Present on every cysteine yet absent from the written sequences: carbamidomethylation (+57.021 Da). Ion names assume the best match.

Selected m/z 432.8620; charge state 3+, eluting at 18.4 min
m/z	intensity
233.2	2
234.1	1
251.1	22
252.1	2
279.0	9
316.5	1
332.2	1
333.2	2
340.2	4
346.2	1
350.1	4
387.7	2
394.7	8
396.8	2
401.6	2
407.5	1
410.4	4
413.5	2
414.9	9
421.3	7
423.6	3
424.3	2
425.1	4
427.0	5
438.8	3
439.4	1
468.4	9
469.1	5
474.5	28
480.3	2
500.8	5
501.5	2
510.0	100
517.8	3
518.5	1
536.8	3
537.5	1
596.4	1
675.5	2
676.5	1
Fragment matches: y4 (480.3); y7 2+ +HSD (410.4); y8 2+ +G (438.8); y9 2+ +A (474.5); y10 2+ +A (510.0); b2 +DY (279.0); b3 +A (350.1); b4 +A (421.3); a2 (251.1); precursor-H2O 3+ (427.0)
Call: DYAAGHSDHAPR
Assignment confidence: fairly confident
Other possibilities: n/a
Formula: C54H77N19O19; Cleavages seen: 5 of 11; Protein: Myo-inositol degradation/rhizopine catabolism protein (RL1416, Q1MJE9); Residues: 125-136; Species: Rhizobium johnstonii

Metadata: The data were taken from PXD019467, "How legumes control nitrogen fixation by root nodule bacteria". The sample is from Rhizobium johnstonii 3841. Recorded for this sample: strain: 3841; material: bacterial cells (nodule bacteroids mixed with free-living cells); mix: unlabelled pea nodule bacteroids vs 15N-labelled free-living cells (AMS with succinate). Digestion was done with trypsin. How were the spectra acquired? On LTQ Orbitrap, using CID. MS2 resolution: low (0.5 m/z tolerance).